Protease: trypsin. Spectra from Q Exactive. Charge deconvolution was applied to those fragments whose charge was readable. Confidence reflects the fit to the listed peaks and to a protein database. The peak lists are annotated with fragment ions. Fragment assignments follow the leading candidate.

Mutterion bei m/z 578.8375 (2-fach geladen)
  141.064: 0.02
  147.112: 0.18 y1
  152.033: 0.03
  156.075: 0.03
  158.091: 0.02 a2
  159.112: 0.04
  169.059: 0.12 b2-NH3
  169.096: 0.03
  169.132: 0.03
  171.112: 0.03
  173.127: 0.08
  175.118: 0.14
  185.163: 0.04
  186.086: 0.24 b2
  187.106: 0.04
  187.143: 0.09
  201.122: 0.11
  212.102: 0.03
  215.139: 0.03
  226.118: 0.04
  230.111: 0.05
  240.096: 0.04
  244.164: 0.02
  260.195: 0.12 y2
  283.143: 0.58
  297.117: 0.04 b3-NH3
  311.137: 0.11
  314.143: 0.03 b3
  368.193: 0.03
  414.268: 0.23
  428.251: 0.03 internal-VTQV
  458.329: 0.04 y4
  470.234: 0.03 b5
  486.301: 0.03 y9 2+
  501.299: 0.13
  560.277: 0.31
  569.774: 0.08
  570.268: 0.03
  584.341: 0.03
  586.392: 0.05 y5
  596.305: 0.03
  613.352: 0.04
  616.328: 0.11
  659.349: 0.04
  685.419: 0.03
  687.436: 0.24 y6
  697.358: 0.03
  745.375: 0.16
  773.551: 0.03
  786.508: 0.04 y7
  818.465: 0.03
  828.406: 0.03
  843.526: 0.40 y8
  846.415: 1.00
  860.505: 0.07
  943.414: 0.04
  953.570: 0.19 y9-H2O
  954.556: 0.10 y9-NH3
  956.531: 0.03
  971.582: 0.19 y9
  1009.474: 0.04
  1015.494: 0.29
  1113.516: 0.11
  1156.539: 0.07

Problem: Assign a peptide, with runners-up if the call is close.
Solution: GQQGVTQVVLK - 0.99

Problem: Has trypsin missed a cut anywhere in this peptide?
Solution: It has none.

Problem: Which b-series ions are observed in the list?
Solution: b2, b3 and b5.

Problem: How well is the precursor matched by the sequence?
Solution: The theoretical value, m/z 578.8379, yields a relative error of -0.6 ppm.

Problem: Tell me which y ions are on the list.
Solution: y1, y2, y4, y5, y6, y7, y8 and y9.